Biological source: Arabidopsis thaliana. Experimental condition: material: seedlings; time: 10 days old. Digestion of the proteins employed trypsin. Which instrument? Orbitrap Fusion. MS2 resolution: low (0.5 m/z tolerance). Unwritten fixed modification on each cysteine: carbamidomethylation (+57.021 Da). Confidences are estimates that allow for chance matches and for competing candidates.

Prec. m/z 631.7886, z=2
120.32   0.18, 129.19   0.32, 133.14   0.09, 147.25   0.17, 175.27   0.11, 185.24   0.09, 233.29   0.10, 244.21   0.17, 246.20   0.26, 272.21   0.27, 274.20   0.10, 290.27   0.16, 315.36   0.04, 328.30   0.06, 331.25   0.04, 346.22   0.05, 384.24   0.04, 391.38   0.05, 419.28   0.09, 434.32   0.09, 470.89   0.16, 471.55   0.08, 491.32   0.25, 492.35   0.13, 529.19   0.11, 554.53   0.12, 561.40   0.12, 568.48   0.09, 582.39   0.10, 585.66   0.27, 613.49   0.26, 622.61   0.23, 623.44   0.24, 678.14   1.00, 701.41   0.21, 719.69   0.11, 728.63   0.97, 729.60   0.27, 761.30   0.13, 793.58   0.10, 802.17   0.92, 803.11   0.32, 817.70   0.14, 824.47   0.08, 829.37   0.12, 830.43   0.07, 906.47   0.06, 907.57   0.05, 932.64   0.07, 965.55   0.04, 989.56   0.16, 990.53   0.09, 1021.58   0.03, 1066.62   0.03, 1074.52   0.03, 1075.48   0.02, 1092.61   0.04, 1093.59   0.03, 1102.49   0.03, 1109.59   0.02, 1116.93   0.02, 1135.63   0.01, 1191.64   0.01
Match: CLCGAPLPSCK
Certainty: 98%
Mods: only the fixed ones
Chemical formula: C51H87N15O16S3
Theoretical neutral mass: 1261.5617 Da
Backbone bonds with an ion: 5 of 10
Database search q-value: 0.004
Observed mass: 1261.563 Da
Fragment ions: [(129.19, "y(1)-H2O"), (133.14, "a(1)"), (147.25, "y(1)"), (246.20, "a(2)"), (274.20, "b(2)"), (290.27, "y(2)-NH3"), (434.32, "b(3)"), (491.32, "y(4) or b(4)"), (701.41, "y(6)"), (829.37, "y(8)"), (830.43, "y(8) iso1"), (989.56, "y(9)"), (990.53, "y(9) iso1"), (1102.49, "y(10)")]